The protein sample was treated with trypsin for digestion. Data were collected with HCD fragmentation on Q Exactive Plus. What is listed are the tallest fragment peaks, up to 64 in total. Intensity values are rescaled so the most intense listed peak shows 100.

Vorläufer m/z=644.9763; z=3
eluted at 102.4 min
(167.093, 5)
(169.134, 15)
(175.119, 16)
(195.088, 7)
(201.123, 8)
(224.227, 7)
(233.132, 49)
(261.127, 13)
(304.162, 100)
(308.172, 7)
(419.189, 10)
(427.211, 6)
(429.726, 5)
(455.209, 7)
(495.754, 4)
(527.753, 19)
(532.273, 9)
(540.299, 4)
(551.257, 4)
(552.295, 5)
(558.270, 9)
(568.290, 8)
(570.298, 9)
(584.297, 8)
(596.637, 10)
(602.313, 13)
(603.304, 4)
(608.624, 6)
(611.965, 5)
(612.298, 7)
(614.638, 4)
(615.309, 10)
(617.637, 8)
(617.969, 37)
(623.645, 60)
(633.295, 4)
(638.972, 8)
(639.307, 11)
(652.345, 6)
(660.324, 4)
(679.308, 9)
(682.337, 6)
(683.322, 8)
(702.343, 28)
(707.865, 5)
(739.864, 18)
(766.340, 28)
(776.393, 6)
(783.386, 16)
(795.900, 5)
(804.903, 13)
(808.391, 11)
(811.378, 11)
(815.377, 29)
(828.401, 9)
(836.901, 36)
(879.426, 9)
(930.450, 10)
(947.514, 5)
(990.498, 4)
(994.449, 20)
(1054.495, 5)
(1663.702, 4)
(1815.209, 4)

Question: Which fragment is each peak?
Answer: int. GH-CO = 167.093; y1 = 175.119; int. GH = 195.088; int. LS = 201.123; a2 = 233.132; b2 = 261.127; y2 = 304.162; int. IGH = 308.172; y3 = 419.189; a4 = 427.211; b4 = 455.209; b9++ = 527.753; y4 = 532.273; a5 = 540.299; y14+++ = 558.270; b5 = 568.290; b10++ = 584.297; y5-CH4SO = 615.309; precursor-CH4SO+++ = 623.645; precursor-H2O+++ = 638.972; precursor-NH3+++ = 639.307; y5 = 679.308; b6 = 682.337; y11++ = 683.322; y6-CH4SO = 702.343; y12-CH4SO++ = 707.865; y12++ = 739.864; y6 = 766.340; y13-CH4SO++ = 776.393; a7 = 783.386; y14-CH4SO++ = 804.903; y13++ = 808.391; b7 = 811.378; b14++ = 815.377; y14++ = 836.901; y7 = 879.426; y8-CH4SO = 930.450; b9-CH4SO = 990.498; y8 = 994.449; b9 = 1054.495

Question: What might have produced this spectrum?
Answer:
1. M[Oxidation]IGHLNEKDLSM[Oxidation]LDER	99%